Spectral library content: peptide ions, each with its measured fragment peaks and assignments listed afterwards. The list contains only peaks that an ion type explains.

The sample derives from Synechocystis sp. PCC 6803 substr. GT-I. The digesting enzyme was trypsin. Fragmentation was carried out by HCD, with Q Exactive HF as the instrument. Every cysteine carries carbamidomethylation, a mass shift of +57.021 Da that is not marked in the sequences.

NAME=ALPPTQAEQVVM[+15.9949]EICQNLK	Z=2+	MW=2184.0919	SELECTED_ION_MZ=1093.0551
|n|Peak m/z|Abund|assignment|
|---:|---:|---:|---:|
|1|157.133|49|a(2)|
|2|185.128|67|b(2)|
|3|296.161|21|int PPT|
|4|374.240|27|y(3)|
|5|403.139|17|int CQN|
|6|424.218|23|int PPTQ|
|7|495.257|24|int PPTQA|
|8|502.301|21|y(4)|
|9|624.298|56|int PPTQAE|
|10|662.331|85|y(5)|
|11|679.377|19|b(7)|
|12|775.415|48|y(6)|
|13|904.449|19|y(7)|
|14|968.995|480|y(17)-CH4SO²⁺|
|15|991.985|54|y(17)-H2O²⁺|
|16|992.488|82|y(17)-NH3²⁺|
|17|1000.993|999|y(17)²⁺|
|18|1051.494|48|y(8)|
|19|1086.555|43|y(9)-CH4SO|
|20|1150.554|64|y(9)|
|21|1377.691|23|y(11)|
|22|1488.728|25|y(12)-H2O|
|23|1506.738|27|y(12)|
|24|1577.756|41|y(13)|
|25|1903.927|62|y(16)|
Confidence in the match: 99%

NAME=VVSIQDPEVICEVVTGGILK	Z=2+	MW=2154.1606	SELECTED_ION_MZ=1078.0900
|n|Peak m/z|Abund|assignment|
|---:|---:|---:|---:|
|1|171.149|171|a(2)|
|2|173.129|190|int SI-CO|
|3|187.108|21|int VS|
|4|199.144|244|b(2)|
|5|201.123|142|int SI|
|6|227.103|55|int PE|
|7|228.134|19|int GGI|
|8|242.150|46|int IQ|
|9|244.093|303|int QD|
|10|260.197|60|y(2)|
|11|268.166|405|b(3)-H2O|
|12|282.181|36|int VSI-H2O|
|13|286.176|350|b(3)|
|14|300.192|33|int VSI|
|15|326.171|80|int PEV|
|16|329.182|157|int SIQ|
|17|342.130|34|int DPE|
|18|357.177|103|int IQD|
|19|371.265|85|a(4)|
|20|381.249|247|b(4)-H2O|
|21|399.260|67|b(4)|
|22|428.250|75|int VSIQ|
|23|430.302|35|y(4)|
|24|439.255|37|int PEVI|
|25|441.197|39|int DPEV|
|26|444.209|249|int SIQD|
|27|470.188|23|int QDPE|
|28|487.324|115|y(5)|
|29|499.323|15|a(5)|
|30|509.310|25|b(5)-H2O|
|31|527.319|69|b(5)|
|32|588.372|215|y(6)|
|33|624.336|42|b(6)-H2O|
|34|642.346|157|b(6)|
|35|687.440|160|y(7)|
|36|728.330|30|int PEVICE|
|37|757.418|153|y(14)²⁺|
|38|786.508|91|y(8)|
|39|850.431|19|b(8)-H2O|
|40|868.443|37|b(8)|
|41|869.955|40|y(16)-H2O²⁺|
|42|870.457|49|y(16)-H2O²⁺ 13C|
|43|878.960|19|y(16)²⁺|
|44|879.464|23|y(16)²⁺ 13C|
|45|915.551|84|y(9)|
|46|967.510|36|b(9)|
|47|1075.581|371|y(10)|
|48|1080.594|18|b(10)|
|49|1188.666|405|y(11)|
|50|1287.735|142|y(12)|
|51|1369.664|22|b(12)|
|52|1416.778|59|y(13)|
|53|1495.820|18|y(14)-H2O|
|54|1496.825|18|y(14)-H2O 13C|
|55|1513.830|999|y(14)|
|56|1611.838|20|y(15)-NH3|
|57|1628.858|447|y(15)|
|58|1738.909|21|y(16)-H2O|
|59|1739.892|118|y(16)-NH3|
|60|1756.917|200|y(16)|
|61|1870.007|19|y(17)|
|62|1957.031|42|y(18)|
Confidence in the match: 99%

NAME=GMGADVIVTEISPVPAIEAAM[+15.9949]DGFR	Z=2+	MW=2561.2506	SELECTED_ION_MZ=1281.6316
|n|Peak m/z|Abund|assignment|
|---:|---:|---:|---:|
|1|244.093|40|int GAD|
|2|328.187|42|int DVI|
|3|343.161|61|int GADV|
|4|375.133|43|int MGAD|
|5|379.209|352|y(3)|
|6|414.144|139|b(5)-H2O|
|7|432.155|125|b(5)|
|8|443.252|36|int IVTE|
|9|503.229|75|a(6)|
|10|513.213|112|b(6)-H2O|
|11|531.223|245|b(6)|
|12|616.313|114|a(7)|
|13|626.297|88|b(7)-H2O|
|14|644.308|256|b(7)|
|15|715.382|63|a(8)|
|16|719.349|38|y(7)-CH4SO|
|17|725.368|49|b(8)-H2O|
|18|743.374|199|b(8)|
|19|783.345|69|y(7)|
|20|826.416|53|b(9)-H2O|
|21|844.426|66|b(9)|
|22|912.386|84|y(8)|
|23|955.453|120|b(10)-H2O|
|24|973.467|156|b(10)|
|25|1025.478|31|y(9)|
|26|1068.541|47|b(11)-H2O|
|27|1086.552|71|b(11)|
|28|1129.565|197|y(11)-CH4SO|
|29|1155.570|50|b(12)-H2O|
|30|1173.582|56|b(12)|
|31|1193.562|515|y(11)|
|32|1292.626|41|y(12)|
|33|1325.685|371|y(13)-CH4SO|
|34|1369.709|34|b(14)|
|35|1389.685|893|y(13)|
|36|1412.718|458|y(14)-CH4SO|
|37|1458.709|40|y(14)-H2O|
|38|1476.716|999|y(14)|
|39|1525.802|175|y(15)-CH4SO|
|40|1589.801|395|y(15)|
|41|1654.843|102|y(16)-CH4SO|
|42|1718.845|200|y(16)|
|43|1755.896|247|y(17)-CH4SO|
|44|1801.886|29|y(17)-H2O|
|45|1819.892|479|y(17)|
|46|1854.966|184|y(18)-CH4SO|
|47|1918.960|349|y(18)|
|48|1968.046|80|y(19)-CH4SO|
|49|2032.048|137|y(19)|
Confidence in the match: 99%

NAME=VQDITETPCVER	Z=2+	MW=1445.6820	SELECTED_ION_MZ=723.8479
|n|Peak m/z|Abund|assignment|
|---:|---:|---:|---:|
|1|101.071|14|imm. Q|
|2|175.119|103|y(1)|
|3|200.139|56|a(2)|
|4|201.124|18|int DI-CO|
|5|211.108|219|b(2)-NH3|
|6|228.134|533|b(2)|
|7|229.119|26|int DI|
|8|231.097|21|int TE|
|9|244.093|225|int QD|
|10|304.161|19|y(2)|
|11|312.155|45|int DIT-H2O|
|12|326.135|65|b(3)-NH3|
|13|330.166|24|int DIT|
|14|343.161|821|b(3)|
|15|357.177|56|int QDI|
|16|403.229|11|y(3)|
|17|428.250|114|a(4)|
|18|456.244|54|b(4)|
|19|459.206|12|int DITE|
|20|529.300|14|a(5)|
|21|557.290|16|b(5)|
|22|563.261|15|y(4)|
|23|601.282|14|y(10)-H2O²⁺|
|24|643.288|23|y(5)-NH3|
|25|660.313|451|y(5)|
|26|665.307|68|y(11)-H2O²⁺|
|27|761.361|357|y(6)|
|28|872.393|19|y(7)-H2O|
|29|890.404|328|y(7)|
|30|973.437|48|y(8)-H2O|
|31|991.452|999|y(8)|
|32|1087.515|15|y(9)-NH3|
|33|1104.537|247|y(9)|
|34|1201.555|41|y(10)-H2O|
|35|1202.546|47|y(10)-NH3|
|36|1219.562|912|y(10)|
|37|1330.593|51|y(11)-NH3|
Confidence in the match: 99%

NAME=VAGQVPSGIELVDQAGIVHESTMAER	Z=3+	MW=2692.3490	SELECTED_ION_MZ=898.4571
|n|Peak m/z|Abund|assignment|
|---:|---:|---:|---:|
|1|186.087|130|int GQ|
|2|197.129|38|int VP|
|3|200.139|22|a(3)|
|4|228.134|44|b(3)|
|5|242.113|28|int PSG|
|6|257.124|188|int AGQ|
|7|270.182|16|int GIV|
|8|285.156|61|int GQV|
|9|304.162|17|y(2)|
|10|328.197|93|a(4)|
|11|339.166|42|b(4)-NH3|
|12|355.197|60|int PSGI|
|13|356.193|510|b(4)|
|14|375.199|27|y(3)|
|15|427.266|127|a(5)|
|16|438.234|72|b(5)-NH3|
|17|455.261|178|b(5)|
|18|480.713|24|y(8)²⁺|
|19|484.240|86|int PSGIE|
|20|506.240|13|y(4)|
|21|597.324|90|int PSGIEL|
|22|607.286|19|y(5)|
|23|694.318|67|y(6)|
|24|706.334|24|y(13)-NH3²⁺|
|25|714.849|15|y(13)²⁺|
|26|772.361|42|y(14)²⁺|
|27|821.895|32|y(15)²⁺|
|28|823.361|76|y(7)|
|29|878.440|41|y(16)²⁺|
|30|878.940|53|y(16)²⁺ 13C|
|31|934.454|21|y(17)-NH3²⁺|
|32|942.959|71|y(17)²⁺|
|33|960.420|172|y(8)|
|34|999.502|18|y(18)²⁺|
|35|1000.002|29|y(18)²⁺ 13C|
|36|1028.011|58|y(19)²⁺|
|37|1059.488|152|y(9)|
|38|1071.529|67|y(20)²⁺|
|39|1111.050|77|y(21)-H2O²⁺|
|40|1120.055|999|y(21)²⁺|
|41|1169.589|86|y(22)²⁺|
|42|1172.572|32|y(10)|
|43|1229.594|168|y(11)|
|44|1262.138|20|y(24)²⁺|
|45|1300.631|85|y(12)|
|46|1411.665|30|y(13)-NH3|
|47|1428.690|114|y(13)|
|48|1543.716|176|y(14)|
|49|1642.784|83|y(15)|
|50|1755.870|38|y(16)|
|51|1884.917|28|y(17)|
Confidence in the match: 99%

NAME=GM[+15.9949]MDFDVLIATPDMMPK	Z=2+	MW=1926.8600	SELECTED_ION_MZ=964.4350
|n|Peak m/z|Abund|assignment|
|---:|---:|---:|---:|
|1|205.064|628|b(2)|
|2|226.155|122|y(2)-H2O|
|3|244.166|875|y(2)|
|4|336.105|146|b(3)|
|5|344.128|188|int PDM|
|6|362.170|172|int FDV|
|7|375.206|216|y(3)|
|8|451.132|299|b(4)|
|9|475.169|172|int PDMM|
|10|506.246|288|y(4)|
|11|509.171|139|int MDFD|
|12|598.202|108|b(5)|
|13|695.217|141|b(6)-H2O|
|14|713.225|108|b(6)|
|15|718.327|960|y(6)|
|16|794.284|84|b(7)-H2O|
|17|812.293|137|b(7)|
|18|819.374|557|y(7)|
|19|861.380|142|b(8)-CH4SO|
|20|872.400|103|y(8)-H2O|
|21|890.411|999|y(8)|
|22|925.381|124|b(8)|
|23|1003.496|791|y(9)|
|24|1116.580|890|y(10)|
|25|1215.651|251|y(11)|
|26|1330.674|352|y(12)|
|27|1477.746|153|y(13)|
|28|1592.773|163|y(14)|
Confidence in the match: 98%